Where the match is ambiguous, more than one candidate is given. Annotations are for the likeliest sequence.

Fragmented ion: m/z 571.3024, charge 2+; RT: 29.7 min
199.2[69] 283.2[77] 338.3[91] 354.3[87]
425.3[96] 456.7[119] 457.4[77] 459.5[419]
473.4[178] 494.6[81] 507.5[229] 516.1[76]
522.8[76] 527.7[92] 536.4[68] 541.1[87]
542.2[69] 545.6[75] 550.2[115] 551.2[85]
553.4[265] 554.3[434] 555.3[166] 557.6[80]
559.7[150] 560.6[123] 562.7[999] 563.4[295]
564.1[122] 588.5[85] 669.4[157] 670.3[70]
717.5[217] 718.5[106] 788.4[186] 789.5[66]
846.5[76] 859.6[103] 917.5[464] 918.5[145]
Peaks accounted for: 283.2 -> b4 | 354.3 -> b5 | 425.3 -> b6 | 473.4 -> y4 | 494.6 -> y10++ | 522.8 -> y11++ | 536.4 -> b7-H2O | 554.3 -> b7 | 555.3 -> b7 isotope | 562.7 -> prec-H2O++ | 588.5 -> y5 | 669.4 -> b8 | 670.3 -> b8 isotope | 717.5 -> y6 | 718.5 -> y6 isotope | 788.4 -> y7 | 789.5 -> y7 isotope | 859.6 -> y8
ID: PGGAAAEDGRLK [0.99]
Formula: C47H80N16O17
Monoisotopic mass: 1140.5887 Da
Precursor mass error: +1.3 ppm
Intensity explained: 49%
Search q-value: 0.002
Observed mass: 1140.590 Da
Stretches of unproven order: G3-A4, G9-K12

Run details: Material from Magallana gigas was analysed. The sample: material: gill mitochondria. Protease used: trypsin. The fragmentation method was CID. Fragment tolerance: 0.5 m/z.